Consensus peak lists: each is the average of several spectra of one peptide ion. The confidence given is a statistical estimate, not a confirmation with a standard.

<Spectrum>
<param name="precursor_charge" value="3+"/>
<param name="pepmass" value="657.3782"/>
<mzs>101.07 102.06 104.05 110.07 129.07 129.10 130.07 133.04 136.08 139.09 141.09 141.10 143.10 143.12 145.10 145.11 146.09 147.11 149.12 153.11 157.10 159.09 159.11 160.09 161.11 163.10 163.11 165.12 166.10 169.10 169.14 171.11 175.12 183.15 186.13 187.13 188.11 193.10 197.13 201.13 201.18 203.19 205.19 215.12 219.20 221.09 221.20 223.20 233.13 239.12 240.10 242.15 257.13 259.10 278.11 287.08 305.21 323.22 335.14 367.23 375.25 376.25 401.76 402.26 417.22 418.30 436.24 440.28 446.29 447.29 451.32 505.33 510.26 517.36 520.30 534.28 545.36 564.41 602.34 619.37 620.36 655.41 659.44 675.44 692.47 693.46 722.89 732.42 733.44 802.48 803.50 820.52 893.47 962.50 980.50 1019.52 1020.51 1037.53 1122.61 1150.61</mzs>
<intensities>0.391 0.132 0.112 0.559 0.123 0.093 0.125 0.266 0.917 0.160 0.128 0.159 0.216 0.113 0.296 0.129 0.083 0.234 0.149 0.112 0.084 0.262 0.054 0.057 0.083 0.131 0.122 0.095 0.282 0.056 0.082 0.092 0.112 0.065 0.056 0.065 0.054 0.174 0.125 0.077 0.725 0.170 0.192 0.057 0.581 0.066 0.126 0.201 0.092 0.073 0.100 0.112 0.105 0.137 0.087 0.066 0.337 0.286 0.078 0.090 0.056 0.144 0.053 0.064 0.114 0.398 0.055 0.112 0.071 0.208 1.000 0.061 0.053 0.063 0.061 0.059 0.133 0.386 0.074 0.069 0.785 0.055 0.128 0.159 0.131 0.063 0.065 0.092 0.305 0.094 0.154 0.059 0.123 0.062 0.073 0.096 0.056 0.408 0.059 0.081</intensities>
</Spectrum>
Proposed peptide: [iTRAQ8plex]-LSDIC[Carbamidomethyl]SGLQQLK[iTRAQ8plex] [0.99]
Molecular formula: C71[13C]14H148N22[15N]2O26S
Matched intensity: 33%
Bond coverage: 11 of 11
Protein match: Putative cellulose biosynthesis protein BcsQ (bcsQ, P37655)
Location: 94-105
Order taken from the database: none
Ion assignments:
451.32,y1
564.41,y2
692.47,y3
820.52,y4
418.30,b1
505.33,b2
620.36,b3
733.44,b4
893.47,b5
980.50,b6
1037.53,b7
1150.61,b8
675.44,y3-NH3
803.50,y4-NH3
402.26,y4-NH3^2
602.34,b3-H2O
962.50,b6-H2O
1019.52,b7-H2O
1122.61,a8
101.07,imm(Q)
133.04,imm(C(cam))
305.21,cleaved tag
693.46,y3 iso1

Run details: Source species: Escherichia coli. Precursor fragmentation: HCD.